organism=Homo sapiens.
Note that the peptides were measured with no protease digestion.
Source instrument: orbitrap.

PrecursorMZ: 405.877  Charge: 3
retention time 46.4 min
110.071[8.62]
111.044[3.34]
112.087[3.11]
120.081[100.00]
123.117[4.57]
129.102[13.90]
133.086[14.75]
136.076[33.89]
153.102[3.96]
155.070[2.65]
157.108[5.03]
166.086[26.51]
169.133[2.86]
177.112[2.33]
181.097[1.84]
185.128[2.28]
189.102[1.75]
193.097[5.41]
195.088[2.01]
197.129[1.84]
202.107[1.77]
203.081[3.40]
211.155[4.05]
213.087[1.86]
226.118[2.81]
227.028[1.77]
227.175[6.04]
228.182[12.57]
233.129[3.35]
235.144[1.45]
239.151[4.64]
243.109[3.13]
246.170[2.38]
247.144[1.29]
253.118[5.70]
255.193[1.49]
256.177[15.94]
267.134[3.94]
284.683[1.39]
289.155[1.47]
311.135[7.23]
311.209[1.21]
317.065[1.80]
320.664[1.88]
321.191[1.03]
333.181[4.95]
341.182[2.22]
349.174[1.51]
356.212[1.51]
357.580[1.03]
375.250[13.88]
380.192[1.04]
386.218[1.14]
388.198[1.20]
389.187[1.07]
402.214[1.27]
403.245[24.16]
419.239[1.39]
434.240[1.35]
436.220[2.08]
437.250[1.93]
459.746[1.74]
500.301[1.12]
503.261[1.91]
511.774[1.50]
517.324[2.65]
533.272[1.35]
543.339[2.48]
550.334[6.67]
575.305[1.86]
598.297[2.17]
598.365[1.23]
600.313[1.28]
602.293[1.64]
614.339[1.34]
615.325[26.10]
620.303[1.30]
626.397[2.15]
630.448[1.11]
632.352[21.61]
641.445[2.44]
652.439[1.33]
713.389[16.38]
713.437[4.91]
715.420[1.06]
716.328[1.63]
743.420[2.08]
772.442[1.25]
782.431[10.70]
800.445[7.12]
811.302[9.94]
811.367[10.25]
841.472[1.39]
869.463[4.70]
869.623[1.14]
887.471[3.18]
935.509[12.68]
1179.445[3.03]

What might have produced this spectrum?
RVFPDKGYSF
Confidence: 99%

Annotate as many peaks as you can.
112.087  immonium R-NH3
120.081  b2-NH3(2+)
136.076  immonium Y
166.086  y1
213.087  PD internal
228.182  a2
239.151  b2-NH3
247.144  VF internal
253.118  y2
256.177  b2
341.182  PDK internal
375.250  a3
386.218  b3-NH3
403.245  b3
436.220  KGYS internal
500.301  b4
598.297  b5-NH3
615.325  b5
716.328  y6
743.420  b6
772.442  a7
782.431  b7-H2O
800.445  b7

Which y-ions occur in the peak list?
y1, y2 and y6.